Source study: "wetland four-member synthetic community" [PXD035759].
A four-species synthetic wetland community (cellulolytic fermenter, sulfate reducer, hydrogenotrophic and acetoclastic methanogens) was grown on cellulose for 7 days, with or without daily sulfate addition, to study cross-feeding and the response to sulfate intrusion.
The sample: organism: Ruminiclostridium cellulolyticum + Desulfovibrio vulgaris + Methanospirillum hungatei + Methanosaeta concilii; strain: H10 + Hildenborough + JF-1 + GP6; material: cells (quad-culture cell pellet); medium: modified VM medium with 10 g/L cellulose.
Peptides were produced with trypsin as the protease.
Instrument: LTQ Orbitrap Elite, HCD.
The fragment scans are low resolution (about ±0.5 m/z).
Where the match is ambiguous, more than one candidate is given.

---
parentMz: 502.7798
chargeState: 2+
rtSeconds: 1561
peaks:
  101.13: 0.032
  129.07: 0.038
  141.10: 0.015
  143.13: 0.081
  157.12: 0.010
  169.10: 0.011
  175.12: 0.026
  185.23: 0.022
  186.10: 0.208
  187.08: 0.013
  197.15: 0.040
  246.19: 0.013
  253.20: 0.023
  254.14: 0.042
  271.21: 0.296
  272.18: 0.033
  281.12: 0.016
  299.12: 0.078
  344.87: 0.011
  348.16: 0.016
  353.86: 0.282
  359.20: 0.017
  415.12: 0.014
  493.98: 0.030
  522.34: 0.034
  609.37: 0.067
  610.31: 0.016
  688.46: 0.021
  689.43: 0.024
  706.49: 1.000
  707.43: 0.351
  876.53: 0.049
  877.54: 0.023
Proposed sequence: GAGLPSYIAR (99%)
PTMs: none; Molecular formula: C45H73N13O13; Precursor mass error: -0.0 ppm; Bonds covered: 8 of 9; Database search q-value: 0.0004; Taxon: Ruminiclostridium cellulolyticum; Precursor neutral mass: 1003.545 Da
Interpreted peaks: 175.12 y1+; 246.19 y2+; 359.20 y3+; 522.34 y4+; 609.37 y5+; 706.49 y6+; 353.86 y6++; 876.53 y8+; 129.07 b2+; 186.10 b3+; 299.12 b4+; 157.12 y1-H2O+; 688.46 y6-H2O+; 689.43 y6-NH3+; 281.12 b4-H2O+; 101.13 a2+; 271.21 a4+; 493.98 p-H2O++; 610.31 y5+ 13C; 707.43 y6+ 13C; 877.54 y8+ 13C